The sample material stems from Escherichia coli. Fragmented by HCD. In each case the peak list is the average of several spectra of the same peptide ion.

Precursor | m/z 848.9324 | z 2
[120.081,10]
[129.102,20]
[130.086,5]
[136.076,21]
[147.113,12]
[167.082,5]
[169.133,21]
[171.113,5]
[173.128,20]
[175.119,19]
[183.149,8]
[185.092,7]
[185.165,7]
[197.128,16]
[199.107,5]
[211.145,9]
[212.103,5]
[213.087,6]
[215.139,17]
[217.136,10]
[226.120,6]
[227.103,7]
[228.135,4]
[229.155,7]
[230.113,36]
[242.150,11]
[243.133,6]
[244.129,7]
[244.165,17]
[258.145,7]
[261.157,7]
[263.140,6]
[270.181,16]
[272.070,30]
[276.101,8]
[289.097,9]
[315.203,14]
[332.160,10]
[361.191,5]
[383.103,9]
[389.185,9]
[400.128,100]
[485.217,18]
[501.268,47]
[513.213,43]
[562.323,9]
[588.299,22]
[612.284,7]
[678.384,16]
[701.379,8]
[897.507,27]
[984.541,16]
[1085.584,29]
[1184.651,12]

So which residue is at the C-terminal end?
It is lysine (K).

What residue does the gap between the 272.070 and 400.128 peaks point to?
The peaks are 128.058 apart, matching glutamine (Q) with residue mass 128.059.

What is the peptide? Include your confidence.
C(pyrocam)QQIVTSPVLSPEQK
Confidence: very strong, 99%

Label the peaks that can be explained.
400.128 b3; 501.268 y4; 513.213 b4; 272.070 b2; 1085.584 y10; 897.507 y8; 588.299 y5; 169.133 PV-CO internal; 129.102 y1-H2O; 485.217 a4; 197.128 PV internal; 984.541 y9; 1184.651 y11; 147.113 y1; 242.150 QI internal; 383.103 b3-NH3; 701.379 y6; 185.092 SP internal; 227.103 PE internal; 612.284 b5; 258.145 y2-NH3; 199.107 PE-CO internal; 167.082 SP-H2O internal; 130.086 y1-NH3

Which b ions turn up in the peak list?
b2, b3, b4 and b5.

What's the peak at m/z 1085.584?
The identity of the m/z 1085.584 peak is y10: the last 10 residues (TSPVLSPEQK), charge 1+.